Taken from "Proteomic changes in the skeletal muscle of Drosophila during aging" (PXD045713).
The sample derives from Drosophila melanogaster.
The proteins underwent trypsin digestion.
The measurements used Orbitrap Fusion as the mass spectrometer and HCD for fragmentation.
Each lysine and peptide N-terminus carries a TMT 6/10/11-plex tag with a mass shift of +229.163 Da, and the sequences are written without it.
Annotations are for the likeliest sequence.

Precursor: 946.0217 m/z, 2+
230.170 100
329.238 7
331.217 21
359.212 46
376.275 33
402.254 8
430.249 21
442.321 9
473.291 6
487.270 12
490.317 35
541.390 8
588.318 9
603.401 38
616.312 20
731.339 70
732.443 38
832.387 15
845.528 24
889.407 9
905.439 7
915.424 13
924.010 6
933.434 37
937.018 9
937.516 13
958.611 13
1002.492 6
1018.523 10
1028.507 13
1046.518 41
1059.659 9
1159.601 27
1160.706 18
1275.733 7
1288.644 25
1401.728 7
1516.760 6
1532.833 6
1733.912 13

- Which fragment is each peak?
  376.275 [y1] | 490.317 [y2] | 603.401 [y3] | 732.443 [y4] | 845.528 [y5] | 958.611 [y6] | 1059.659 [y7] | 1160.706 [y8] | 1275.733 [y9] | 1532.833 [y12] | 359.212 [b1] | 430.249 [b2] | 487.270 [b3] | 616.312 [b4] | 731.339 [b5] | 832.387 [b6] | 933.434 [b7] | 1046.518 [b8] | 1159.601 [b9] | 1288.644 [b10] | 1401.728 [b11] | 473.291 [y2-NH3] | 915.424 [b7-H2O] | 1028.507 [b8-H2O] | 331.217 [a1] | 402.254 [a2] | 588.318 [a4] | 905.439 [a7] | 1018.523 [a8] | 937.018 [precursor-H2O++] | 937.516 [precursor-NH3++] | 230.170 [intact tag]

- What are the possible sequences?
  EAGEDTTLIELNK (prob. 99%)

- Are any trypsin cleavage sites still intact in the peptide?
  It has none.

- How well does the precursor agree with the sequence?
  Calc. m/z 946.0249, error -3.3 ppm.

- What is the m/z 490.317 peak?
  The identity of the m/z 490.317 peak is y2: the last 2 residues (NK), charge 1+.

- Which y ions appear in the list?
  y1, y2, y3, y4, y5, y6, y7, y8, y9 and y12.